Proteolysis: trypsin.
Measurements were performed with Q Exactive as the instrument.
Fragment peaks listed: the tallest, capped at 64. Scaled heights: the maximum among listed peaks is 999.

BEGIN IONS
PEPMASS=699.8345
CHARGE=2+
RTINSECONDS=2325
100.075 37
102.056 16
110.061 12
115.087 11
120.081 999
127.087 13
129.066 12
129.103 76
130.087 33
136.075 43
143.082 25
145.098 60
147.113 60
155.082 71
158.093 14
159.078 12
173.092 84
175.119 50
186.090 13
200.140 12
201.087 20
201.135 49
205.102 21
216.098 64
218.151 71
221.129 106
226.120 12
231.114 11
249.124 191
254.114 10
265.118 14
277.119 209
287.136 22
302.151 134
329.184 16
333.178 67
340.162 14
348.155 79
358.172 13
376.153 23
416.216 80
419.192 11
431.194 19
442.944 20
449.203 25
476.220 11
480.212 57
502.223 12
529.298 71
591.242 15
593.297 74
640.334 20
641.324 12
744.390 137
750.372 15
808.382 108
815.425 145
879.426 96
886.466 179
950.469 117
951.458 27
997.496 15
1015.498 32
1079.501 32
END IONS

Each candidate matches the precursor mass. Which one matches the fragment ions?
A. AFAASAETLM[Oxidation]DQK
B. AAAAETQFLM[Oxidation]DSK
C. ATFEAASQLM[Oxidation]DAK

Answer: C
Counting the matched b and y ions gives 3 for A, 2 for B and 11 for C.

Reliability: 0.99
Peaks accounted for:
- 102.056: E immonium
- 115.087: int(AA-CO)
- 120.081: F immonium
- 129.103: y1-H2O
- 130.087: y1-NH3
- 143.082: int(AA)
- 145.098: a2
- 147.113: y1
- 155.082: b2-H2O
- 159.078: int(AS)
- 173.092: b2
- 200.140: y2-H2O
- 201.087: int(EA)
- 216.098: int(SQ)
- 218.151: y2
- 221.129: int(TF-CO)
- 231.114: int(TF-H2O)
- 249.124: int(TF)
- 277.119: int(FE)
- 287.136: int(ASQ)
- 302.151: b3-H2O
- 329.184: int(SQL)
- 333.178: y3
- 348.155: int(FEA)
- 358.172: int(AASQ)
- 376.153: int(LM[Oxidation]D)
- 416.216: y4-CH4SO
- 419.192: int(FEAA)
- 431.194: b4-H2O
- 449.203: b4
- 476.220: int(SQLM[Oxidation])
- 480.212: y4
- 529.298: y5-CH4SO
- 593.297: y5
- 744.390: y7-CH4SO
- 808.382: y7
- 815.425: y8-CH4SO
- 879.426: y8
- 886.466: y9-CH4SO
- 950.469: y9
- 1079.501: y10